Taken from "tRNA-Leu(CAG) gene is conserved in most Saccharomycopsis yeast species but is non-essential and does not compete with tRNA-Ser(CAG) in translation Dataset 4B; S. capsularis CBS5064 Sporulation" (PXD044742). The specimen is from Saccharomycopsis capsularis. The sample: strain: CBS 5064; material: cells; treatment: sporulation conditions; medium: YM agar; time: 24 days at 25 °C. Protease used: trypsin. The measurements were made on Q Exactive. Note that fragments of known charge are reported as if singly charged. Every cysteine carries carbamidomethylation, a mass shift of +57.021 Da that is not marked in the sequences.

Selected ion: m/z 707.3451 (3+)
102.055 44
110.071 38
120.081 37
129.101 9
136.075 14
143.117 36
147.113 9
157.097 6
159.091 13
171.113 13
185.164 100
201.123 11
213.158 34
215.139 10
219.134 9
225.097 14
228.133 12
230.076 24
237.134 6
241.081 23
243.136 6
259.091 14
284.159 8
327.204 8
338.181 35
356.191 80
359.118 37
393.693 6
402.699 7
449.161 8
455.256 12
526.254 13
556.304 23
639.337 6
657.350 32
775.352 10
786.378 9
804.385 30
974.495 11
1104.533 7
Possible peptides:
- VINDEFGIEEGLM(+15.99)TTVHSI [high, 99%]
Calculated mass: 2119.0143 Da | Precursor error: -0.4 ppm | Share of listed intensity explained: 88% | Bonds covered: 10 of 18 | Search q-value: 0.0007 | Residues whose order the peaks leave open: V1-I2, D4-G7, I8-E10, G11-L12, S18-I19
Matched peaks:
mz,ion
102.06,immonium E
110.07,immonium H
120.08,immonium F
143.12,int. GI-CO
171.11,int. GI
185.16,a2
201.12,y2-H2O
213.16,b2
219.13,y2
225.10,int. HS
228.13,y4 2+
230.08,int. ND
237.13,int. VH
241.08,int. EE-H2O
259.09,int. EE
327.20,b3
338.18,y3-H2O
356.19,y3
359.12,int. NDE
393.69,y7-H2O 2+
402.70,y7 2+
449.16,int. DEFG
455.26,y4
556.30,y5
639.34,y6-H2O
657.35,y6
775.35,b7
786.38,y7-H2O
804.39,y7
974.50,y9